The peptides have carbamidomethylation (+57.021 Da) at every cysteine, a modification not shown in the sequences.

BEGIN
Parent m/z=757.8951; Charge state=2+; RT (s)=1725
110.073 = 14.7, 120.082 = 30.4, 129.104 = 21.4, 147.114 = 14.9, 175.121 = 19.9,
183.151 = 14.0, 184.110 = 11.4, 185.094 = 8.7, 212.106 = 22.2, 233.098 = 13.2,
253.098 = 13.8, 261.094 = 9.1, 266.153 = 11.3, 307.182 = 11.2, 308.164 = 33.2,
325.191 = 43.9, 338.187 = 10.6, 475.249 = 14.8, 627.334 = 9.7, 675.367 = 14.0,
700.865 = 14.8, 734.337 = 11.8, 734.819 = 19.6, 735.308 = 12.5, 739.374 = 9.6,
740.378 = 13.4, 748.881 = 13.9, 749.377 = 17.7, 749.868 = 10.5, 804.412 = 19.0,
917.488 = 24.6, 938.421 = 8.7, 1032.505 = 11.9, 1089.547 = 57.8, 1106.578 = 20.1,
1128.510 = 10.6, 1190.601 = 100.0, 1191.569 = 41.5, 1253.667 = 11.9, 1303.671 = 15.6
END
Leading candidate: NPITGDLETVHYR (confidence 99%)
Modified residues: none
Molecular formula: C66H103N19O22
Calculated mass: 1513.7525 Da
Bond coverage: 10 of 12
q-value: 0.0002
Source protein: Prolyl 4-hydroxylase subunit alpha-1 (P4HA1, P13674)
Position in protein: 367-379
Organism: Homo sapiens
Order taken from the database: G5-D6, T9-V10
Peak annotations:
110.07,imm. H
175.12,y1
184.11,a2
212.11,b2
307.18,b3-H2O
308.16,b3-NH3
325.19,b3
338.19,y2
475.25,y3
675.37,y5
700.87,y12++
748.88,parent-H2O++
749.38,parent-NH3++
804.41,y6
917.49,y7
1089.55,y9
1190.60,y10
1303.67,y11

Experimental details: Sample organism: Homo sapiens. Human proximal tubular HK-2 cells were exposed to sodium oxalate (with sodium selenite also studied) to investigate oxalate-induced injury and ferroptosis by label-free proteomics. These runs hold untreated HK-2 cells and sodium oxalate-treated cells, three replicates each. Experimental condition: strain: HK-2; material: cells; treatment: sodium oxalate. For digestion, trypsin was used. The instrument was Q Exactive, and the fragmentation method was HCD.